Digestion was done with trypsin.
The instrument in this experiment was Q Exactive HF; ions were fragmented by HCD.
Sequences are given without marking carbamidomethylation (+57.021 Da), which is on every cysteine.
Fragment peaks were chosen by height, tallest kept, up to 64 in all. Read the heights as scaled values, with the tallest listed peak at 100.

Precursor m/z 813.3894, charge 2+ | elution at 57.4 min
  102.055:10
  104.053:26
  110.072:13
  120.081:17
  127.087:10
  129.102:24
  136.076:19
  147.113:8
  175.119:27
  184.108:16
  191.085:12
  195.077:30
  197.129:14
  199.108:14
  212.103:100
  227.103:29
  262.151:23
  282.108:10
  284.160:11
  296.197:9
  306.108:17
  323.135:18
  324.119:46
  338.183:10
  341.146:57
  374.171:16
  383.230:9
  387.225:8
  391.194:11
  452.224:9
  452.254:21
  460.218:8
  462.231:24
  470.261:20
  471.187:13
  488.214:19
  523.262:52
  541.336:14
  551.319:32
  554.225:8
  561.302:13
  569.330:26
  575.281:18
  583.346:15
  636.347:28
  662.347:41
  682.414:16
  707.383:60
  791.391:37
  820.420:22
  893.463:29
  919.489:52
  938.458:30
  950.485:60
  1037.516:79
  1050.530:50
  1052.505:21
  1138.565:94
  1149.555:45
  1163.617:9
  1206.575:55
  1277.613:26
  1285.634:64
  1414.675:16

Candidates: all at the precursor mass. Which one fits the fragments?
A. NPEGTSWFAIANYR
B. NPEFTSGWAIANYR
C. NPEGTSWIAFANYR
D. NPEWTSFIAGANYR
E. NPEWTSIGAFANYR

B (NPEFTSGWAIANYR). For the b and y ions, the match counts are 10 for A, 15 for B, 8 for C, 8 for D and 8 for E.

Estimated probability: 99%
Identified fragments:
mz,ion
102.055,imm E
120.081,imm F
136.076,imm Y
175.119,y1
184.108,a2
195.077,b2-17
199.108,internal PE-28
212.103,b2
227.103,internal PE
323.135,b3-18
324.119,b3-17
338.183,y2
341.146,b3
374.171,internal PEF
452.224,y3
460.218,a4
471.187,b4-17
488.214,b4
523.262,y4
636.347,y5
707.383,y6
893.463,y7
950.485,y8
1037.516,y9
1138.565,y10
1285.634,y11
1414.675,y12